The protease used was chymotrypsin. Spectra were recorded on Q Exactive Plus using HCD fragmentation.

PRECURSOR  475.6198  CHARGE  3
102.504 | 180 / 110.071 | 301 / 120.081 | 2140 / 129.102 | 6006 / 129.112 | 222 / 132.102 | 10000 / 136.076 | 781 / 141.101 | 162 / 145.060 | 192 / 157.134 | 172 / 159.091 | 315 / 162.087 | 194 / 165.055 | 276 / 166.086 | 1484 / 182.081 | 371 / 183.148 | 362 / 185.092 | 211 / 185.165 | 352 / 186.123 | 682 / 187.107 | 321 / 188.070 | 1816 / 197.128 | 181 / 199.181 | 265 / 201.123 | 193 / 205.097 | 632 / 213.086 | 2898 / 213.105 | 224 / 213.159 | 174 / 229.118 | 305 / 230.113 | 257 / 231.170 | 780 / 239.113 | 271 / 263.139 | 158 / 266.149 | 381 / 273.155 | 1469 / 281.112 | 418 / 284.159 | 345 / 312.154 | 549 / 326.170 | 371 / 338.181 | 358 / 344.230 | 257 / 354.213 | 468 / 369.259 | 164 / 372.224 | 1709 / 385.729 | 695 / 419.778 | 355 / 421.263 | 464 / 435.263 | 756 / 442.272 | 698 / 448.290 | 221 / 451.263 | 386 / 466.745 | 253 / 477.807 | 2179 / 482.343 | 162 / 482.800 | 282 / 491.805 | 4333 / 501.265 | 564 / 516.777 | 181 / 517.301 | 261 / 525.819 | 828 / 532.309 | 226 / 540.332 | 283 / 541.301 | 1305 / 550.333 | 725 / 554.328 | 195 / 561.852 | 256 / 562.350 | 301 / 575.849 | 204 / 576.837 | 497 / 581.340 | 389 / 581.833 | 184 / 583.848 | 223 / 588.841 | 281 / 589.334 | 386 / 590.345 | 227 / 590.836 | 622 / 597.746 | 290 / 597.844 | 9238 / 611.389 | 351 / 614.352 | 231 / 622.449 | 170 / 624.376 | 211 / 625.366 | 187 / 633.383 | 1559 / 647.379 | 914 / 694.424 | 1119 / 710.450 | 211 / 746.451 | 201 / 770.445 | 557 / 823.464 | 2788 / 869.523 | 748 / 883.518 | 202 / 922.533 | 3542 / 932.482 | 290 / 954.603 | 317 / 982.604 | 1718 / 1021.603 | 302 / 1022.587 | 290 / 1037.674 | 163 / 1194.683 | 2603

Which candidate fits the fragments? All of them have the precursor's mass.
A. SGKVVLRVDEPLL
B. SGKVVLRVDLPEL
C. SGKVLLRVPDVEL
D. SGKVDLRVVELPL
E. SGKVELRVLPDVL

E

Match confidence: secure
Peak annotations:
129.112 → imm(R)
132.102 → y1
145.060 → b2
185.092 → int. PD-28
186.123 → int. GK
201.123 → int. VE-28
213.086 → int. PD
213.159 → y2-18
229.118 → int. VE
231.170 → y2
273.155 → b3
312.154 → int. PDV
326.170 → int. LPD
344.230 → a4
354.213 → b4-18
369.259 → int. LRV
372.224 → b4
385.729 → b7^2
435.263 → b8^2
482.343 → int. LRVL
482.800 → b9-18^2
491.805 → b9^2
501.265 → b5
540.332 → b10^2
588.841 → b11-18^2
589.334 → b11-17^2
597.844 → b11^2
614.352 → b6
647.379 → b12^2
770.445 → b7
869.523 → b8
954.603 → a9
982.604 → b9
1194.683 → b11